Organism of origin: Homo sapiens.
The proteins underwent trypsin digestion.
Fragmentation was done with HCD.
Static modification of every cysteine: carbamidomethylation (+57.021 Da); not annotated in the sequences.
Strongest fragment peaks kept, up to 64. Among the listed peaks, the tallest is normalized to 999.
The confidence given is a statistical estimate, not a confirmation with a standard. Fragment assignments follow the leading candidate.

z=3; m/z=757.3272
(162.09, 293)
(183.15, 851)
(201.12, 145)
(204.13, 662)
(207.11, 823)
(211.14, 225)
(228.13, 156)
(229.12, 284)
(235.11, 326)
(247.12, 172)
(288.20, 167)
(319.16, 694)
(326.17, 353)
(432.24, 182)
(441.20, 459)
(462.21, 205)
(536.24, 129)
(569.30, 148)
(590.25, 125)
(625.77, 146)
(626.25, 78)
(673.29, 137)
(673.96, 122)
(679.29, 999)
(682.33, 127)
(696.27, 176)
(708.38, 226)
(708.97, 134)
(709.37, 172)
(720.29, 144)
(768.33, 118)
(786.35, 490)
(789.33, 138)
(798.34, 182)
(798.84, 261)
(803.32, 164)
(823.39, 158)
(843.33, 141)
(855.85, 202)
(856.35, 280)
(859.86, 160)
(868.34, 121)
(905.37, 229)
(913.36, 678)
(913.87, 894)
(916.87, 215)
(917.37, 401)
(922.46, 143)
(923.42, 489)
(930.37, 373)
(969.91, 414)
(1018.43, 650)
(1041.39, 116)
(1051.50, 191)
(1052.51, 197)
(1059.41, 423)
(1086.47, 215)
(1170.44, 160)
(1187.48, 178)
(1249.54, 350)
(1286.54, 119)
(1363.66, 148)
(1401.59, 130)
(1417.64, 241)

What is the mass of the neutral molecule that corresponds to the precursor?
2268.960 Da, found by subtracting 1.00728 from the m/z and multiplying the difference by 3.

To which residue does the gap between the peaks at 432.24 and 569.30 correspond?
The residue matching the gap of 137.06 is histidine (H), residue mass 137.06.

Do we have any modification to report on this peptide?
Reportable modification: yes; deamidation on N17.

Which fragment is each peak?
y2 204.13
y3 319.16
y4 432.24
y5 569.30
y7 786.35
y8 923.42
y8++ 462.21
y9 1086.47
y10 1249.54
y13++ 798.34
y14++ 855.85
y15++ 913.36
y16++ 969.91
y17++ 1018.43
y17+++ 679.29
b2 235.11
y13-H2O++ 789.33
a2 207.11
internal PLD 326.17
internal PLDD 441.20
y13++ M+1 798.84
y14++ M+1 856.35
y15++ M+1 913.87

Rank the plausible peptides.
- FSPLDDCSVYYHGCHLN[Deamidated]GK (99%)
Likely also present: IDVQESFCMEEK, 2+, precursor 757.83. Ions: b2 229.12, y4 536.24, y5 696.27, y6 843.33, y7 930.37, y8 1059.41, y9 1187.48, y10 1286.54